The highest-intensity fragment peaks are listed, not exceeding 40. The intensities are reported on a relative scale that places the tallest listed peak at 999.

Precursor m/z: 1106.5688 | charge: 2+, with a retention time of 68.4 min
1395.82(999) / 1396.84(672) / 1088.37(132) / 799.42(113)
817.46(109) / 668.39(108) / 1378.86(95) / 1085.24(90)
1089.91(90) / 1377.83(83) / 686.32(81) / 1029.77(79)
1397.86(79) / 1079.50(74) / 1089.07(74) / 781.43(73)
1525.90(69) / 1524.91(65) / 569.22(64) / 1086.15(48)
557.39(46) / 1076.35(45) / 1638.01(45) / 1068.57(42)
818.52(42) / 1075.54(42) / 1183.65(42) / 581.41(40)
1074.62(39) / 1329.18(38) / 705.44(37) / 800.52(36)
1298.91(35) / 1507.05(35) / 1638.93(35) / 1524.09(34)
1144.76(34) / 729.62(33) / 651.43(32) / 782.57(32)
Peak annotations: 729.62 is y7; 1029.77 is y11; 1144.76 is y12; 1298.91 is y14; 1395.82 is y15; 1524.91 is y16; 1638.01 is y17; 817.46 is b8; 1068.57 is b11; 1377.83 is y15-18; 1378.86 is y15-17; 1507.05 is y16-18; 557.39 is b6-18; 799.42 is b8-18; 800.52 is b8-18 isotope; 818.52 is b8 isotope; 1396.84 is y15 isotope; 1525.90 is y16 isotope; 1638.93 is y17 isotope
Suggested sequence: GLSMSVLEPPGN(deam)GGSVLGEVGVR [strong]
Chemical formula: C94H158N26O33S; Monoisotopic mass: 2211.1205 Da; Intensity explained: 67%; Bonds covered: 7 of 22; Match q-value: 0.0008; Source protein: Uncharacterized protein (Tb05.1P6.140, Q57ZS6); Residues: 107-129; Species: Trypanosoma brucei; Precursor neutral mass: 2211.123 Da; Order not shown by the fragments: G1-V6, P10-G11, G13-V16, L17-R23

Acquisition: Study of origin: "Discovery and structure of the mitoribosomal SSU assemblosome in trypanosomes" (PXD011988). Source organism: Trypanosoma brucei brucei TREU927. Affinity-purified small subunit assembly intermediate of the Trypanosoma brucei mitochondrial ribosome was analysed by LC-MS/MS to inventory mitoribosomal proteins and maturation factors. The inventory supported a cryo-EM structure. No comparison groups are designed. Conditions of this sample: strain: TREU927; material: affinity-purified mitoribosomal small subunit assembly intermediate. Proteolytic enzyme: trypsin. Instrument used: LTQ Orbitrap Elite. Low-resolution MS/MS; allow 0.5 m/z on fragment masses.